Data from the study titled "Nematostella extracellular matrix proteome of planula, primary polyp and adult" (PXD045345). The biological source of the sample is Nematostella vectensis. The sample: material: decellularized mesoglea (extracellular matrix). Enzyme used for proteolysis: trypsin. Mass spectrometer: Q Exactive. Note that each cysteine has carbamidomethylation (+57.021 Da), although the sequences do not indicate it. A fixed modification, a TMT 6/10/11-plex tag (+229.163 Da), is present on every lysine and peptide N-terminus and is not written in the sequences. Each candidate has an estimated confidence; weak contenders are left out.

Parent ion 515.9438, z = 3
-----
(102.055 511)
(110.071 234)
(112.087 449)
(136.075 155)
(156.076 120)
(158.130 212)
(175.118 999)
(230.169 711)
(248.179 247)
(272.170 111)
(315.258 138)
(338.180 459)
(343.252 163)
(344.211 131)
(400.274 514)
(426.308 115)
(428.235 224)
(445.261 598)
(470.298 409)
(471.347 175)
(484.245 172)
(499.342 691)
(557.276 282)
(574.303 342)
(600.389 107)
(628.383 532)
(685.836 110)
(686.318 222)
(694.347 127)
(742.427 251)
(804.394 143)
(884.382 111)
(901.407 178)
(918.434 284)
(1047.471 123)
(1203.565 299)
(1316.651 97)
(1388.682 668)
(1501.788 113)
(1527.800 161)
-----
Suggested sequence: IGVENTEENRR
Match probability: 99%
Modifications: only the fixed ones
Elemental formula: C60[13C]4H109N20[15N]O23
Matched intensity: 68%
Cleavages seen: 8 of 10
Protein match: Fructose-bisphosphate aldolase (NEMVEDRAFT_v1g244812, A7SF13)
Location: 44-54
Organism: Nematostella vectensis
Precursor neutral mass: 1544.810 Da
Order not shown by the fragments: T6-E7, N9-R10
Labelled peaks:
-----
(102.055 511) (imm E)
(110.071 234) (n/a)
(112.087 449) (imm R-17)
(136.075 155) (n/a)
(156.076 120) (n/a)
(158.130 212) (n/a)
(175.118 999) (y(1))
(230.169 711) (tag ion)
(248.179 247) (n/a)
(272.170 111) (n/a)
(315.258 138) (a(1))
(338.180 459) (n/a)
(343.252 163) (b(1))
(344.211 131) (n/a)
(400.274 514) (b(2))
(426.308 115) (n/a)
(428.235 224) (y(3)-17)
(445.261 598) (y(3))
(470.298 409) (n/a)
(471.347 175) (a(3))
(484.245 172) (n/a)
(499.342 691) (b(3))
(557.276 282) (y(4)-17)
(574.303 342) (y(4))
(600.389 107) (a(4))
(628.383 532) (b(4))
(685.836 110) (n/a)
(686.318 222) (y(5)-17)
(694.347 127) (n/a)
(742.427 251) (b(5))
(804.394 143) (y(6))
(884.382 111) (n/a)
(901.407 178) (y(7)-17)
(918.434 284) (y(7))
(1047.471 123) (y(8))
(1203.565 299) (y(10))
(1316.651 97) (n/a)
(1388.682 668) (n/a)
(1501.788 113) (n/a)
(1527.800 161) (n/a)
-----